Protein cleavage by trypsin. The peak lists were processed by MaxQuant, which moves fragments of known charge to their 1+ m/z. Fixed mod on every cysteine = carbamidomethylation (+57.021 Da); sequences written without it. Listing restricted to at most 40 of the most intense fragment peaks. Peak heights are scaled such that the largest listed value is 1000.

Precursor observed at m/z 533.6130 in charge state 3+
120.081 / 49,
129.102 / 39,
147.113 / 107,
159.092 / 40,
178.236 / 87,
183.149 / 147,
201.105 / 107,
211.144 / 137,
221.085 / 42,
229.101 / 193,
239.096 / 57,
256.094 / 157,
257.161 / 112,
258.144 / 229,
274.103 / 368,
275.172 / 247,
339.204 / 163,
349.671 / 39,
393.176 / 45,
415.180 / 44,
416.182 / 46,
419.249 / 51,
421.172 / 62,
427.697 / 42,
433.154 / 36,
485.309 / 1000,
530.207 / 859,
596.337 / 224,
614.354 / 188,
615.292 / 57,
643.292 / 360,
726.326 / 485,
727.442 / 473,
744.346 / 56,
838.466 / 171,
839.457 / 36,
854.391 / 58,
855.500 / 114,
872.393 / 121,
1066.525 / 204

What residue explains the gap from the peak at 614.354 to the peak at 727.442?
Gap of 113.088 observed, consistent with residue mass 113.084 for leucine or isoleucine (L/I).

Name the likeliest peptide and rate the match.
PMWDLTQLEPIQK [0.99]

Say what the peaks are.
y1-H2O 129.10, y1 147.11, imm(W) 159.09, internal PI-CO 183.15, a2 201.11, internal PI 211.14, b2 229.10, y2-H2O 257.16, y2-NH3 258.14, y2 275.17, internal PIQ 339.20, b3 415.18, y7-H2O^2+ 419.25, internal MWD 433.15, y4 485.31, b4 530.21, y5-H2O 596.34, y5 614.35, b5 643.29, b6-H2O 726.33, y6 727.44, b6 744.35, y7-NH3 838.47, b7-H2O 854.39, y7 855.50, b7 872.39